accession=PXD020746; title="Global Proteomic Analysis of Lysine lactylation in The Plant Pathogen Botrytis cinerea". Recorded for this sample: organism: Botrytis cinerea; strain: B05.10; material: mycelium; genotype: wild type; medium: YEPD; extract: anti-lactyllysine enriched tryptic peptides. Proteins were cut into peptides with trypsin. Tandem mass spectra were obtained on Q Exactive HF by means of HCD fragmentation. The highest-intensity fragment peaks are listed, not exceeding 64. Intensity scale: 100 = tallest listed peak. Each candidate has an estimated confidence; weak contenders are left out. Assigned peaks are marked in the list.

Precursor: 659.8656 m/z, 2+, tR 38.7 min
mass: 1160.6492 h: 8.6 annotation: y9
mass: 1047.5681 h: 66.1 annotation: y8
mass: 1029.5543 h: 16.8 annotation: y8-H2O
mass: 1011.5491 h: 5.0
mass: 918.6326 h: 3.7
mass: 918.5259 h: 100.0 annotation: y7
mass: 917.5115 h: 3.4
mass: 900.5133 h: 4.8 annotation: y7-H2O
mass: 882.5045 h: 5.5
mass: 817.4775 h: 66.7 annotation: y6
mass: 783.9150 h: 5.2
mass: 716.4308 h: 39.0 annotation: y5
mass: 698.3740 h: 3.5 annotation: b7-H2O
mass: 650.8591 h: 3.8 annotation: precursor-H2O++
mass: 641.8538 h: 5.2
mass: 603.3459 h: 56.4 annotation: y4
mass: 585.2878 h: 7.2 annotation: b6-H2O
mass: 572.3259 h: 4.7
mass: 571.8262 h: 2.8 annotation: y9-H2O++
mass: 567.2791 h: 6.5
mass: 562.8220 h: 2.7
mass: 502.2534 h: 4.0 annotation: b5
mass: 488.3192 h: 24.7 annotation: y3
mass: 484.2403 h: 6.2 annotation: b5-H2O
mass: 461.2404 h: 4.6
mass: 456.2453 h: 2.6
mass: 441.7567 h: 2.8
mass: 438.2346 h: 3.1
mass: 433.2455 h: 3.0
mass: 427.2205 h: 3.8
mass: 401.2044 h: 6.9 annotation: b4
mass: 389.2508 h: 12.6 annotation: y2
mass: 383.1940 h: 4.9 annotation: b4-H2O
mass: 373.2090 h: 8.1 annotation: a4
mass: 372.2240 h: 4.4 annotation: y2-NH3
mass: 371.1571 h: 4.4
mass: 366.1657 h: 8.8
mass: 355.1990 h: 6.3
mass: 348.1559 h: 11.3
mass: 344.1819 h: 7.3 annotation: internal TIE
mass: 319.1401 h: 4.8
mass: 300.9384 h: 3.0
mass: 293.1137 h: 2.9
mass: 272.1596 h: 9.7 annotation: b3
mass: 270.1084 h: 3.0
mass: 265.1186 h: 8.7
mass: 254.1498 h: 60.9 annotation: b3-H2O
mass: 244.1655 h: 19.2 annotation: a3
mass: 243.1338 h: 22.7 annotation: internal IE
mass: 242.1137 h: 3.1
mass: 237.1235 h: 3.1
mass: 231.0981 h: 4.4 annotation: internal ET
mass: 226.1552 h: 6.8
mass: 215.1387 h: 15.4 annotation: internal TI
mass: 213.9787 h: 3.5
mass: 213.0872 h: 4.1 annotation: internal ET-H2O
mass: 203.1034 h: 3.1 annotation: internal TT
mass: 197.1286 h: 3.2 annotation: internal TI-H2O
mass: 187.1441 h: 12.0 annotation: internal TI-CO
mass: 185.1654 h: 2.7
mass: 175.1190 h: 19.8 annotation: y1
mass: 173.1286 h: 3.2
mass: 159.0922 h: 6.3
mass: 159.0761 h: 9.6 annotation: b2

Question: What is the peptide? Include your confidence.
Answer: GTIETTLDVK(+86.04)R - fairly high